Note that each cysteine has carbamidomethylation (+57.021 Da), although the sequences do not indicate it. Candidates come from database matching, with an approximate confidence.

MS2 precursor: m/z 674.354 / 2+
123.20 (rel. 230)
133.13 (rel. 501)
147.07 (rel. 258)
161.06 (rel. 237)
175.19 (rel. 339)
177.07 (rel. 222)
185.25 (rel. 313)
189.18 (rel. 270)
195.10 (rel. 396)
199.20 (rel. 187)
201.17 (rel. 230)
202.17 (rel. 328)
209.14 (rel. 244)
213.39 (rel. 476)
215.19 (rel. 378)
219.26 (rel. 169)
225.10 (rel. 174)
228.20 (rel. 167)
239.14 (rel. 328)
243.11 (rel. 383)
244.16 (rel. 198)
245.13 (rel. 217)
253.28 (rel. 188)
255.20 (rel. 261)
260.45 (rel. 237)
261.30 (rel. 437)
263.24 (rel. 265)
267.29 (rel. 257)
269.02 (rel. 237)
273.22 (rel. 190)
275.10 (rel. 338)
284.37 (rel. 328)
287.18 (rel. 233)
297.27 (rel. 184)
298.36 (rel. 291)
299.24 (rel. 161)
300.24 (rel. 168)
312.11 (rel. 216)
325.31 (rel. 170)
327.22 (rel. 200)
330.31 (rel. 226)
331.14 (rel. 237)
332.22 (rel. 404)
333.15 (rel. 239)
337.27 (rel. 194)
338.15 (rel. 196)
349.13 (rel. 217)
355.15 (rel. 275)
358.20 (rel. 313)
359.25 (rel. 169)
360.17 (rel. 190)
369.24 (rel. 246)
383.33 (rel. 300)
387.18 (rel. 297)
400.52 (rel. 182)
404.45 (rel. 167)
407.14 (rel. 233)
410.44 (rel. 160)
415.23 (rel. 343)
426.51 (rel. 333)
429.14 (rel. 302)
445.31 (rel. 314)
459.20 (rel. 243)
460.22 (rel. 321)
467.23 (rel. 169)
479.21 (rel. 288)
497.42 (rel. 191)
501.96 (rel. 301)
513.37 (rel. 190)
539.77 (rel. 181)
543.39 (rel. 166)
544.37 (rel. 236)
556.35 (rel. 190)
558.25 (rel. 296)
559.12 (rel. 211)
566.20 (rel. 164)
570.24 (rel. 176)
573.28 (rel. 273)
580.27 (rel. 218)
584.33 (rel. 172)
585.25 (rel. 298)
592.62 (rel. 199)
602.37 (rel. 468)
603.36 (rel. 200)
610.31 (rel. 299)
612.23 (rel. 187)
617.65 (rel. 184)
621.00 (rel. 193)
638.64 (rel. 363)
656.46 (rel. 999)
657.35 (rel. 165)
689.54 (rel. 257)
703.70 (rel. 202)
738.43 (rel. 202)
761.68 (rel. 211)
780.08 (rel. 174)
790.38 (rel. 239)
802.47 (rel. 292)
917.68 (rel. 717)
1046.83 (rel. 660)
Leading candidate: GMIEDLMLLANK
Reliability: 99%
Formula: C58H102N14O18S2 | Calculated monoisotopic mass: 1346.6938 Da | Intensity explained: 17% | Bonds covered: 10 of 11 | From protein: Ribonuclease R (rnr, Q9RXG0) | Taxon: Deinococcus radiodurans | Measured neutral mass: 1346.693 Da | Order not shown by the fragments: G1-M2
Peak labels: y1 = 147.07, y2 = 261.30, y3 = 332.22, y4 = 445.31, y6 = 689.54, y7 = 802.47, y8 = 917.68, y9 = 1046.83, b2 = 189.18, b7 = 790.38, b3-H2O = 284.37, a2 = 161.06

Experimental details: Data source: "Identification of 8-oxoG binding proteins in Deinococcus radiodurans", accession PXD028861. Organism of origin: Deinococcus radiodurans R1 = ATCC 13939 = DSM 20539. Sample details: strain: R1 (ATCC 13939); material: whole-cell lysate; genotype: wild type; treatment: 8-oxoG-modified RNA bait; medium: TGY; time: harvested at OD600 0.8; extract: RNA affinity pull-down eluate. Proteins were proteolysed with trypsin. Ion dissociation was performed by HCD. MS2 resolution: low (0.5 m/z tolerance).